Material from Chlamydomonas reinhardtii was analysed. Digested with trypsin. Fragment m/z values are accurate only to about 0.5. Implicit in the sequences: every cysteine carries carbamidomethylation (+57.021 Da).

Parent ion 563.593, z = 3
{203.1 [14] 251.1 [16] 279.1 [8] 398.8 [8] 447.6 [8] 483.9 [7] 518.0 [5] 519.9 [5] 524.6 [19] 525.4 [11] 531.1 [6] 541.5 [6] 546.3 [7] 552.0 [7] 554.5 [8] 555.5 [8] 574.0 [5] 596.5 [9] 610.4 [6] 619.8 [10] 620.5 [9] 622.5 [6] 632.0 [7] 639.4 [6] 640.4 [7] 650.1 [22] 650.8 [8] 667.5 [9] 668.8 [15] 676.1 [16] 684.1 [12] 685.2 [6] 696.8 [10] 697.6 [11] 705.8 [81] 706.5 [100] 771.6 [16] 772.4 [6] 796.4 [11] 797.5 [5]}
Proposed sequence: FMGDLHTWVEDNPK [about even]
Measured neutral mass: 1687.757 Da
Peak annotations: 251.1 is a2; 279.1 is b2; 546.3 is b5-18; 619.8 is y10^2+; 705.8 is y12^2+; 771.6 is y13^2+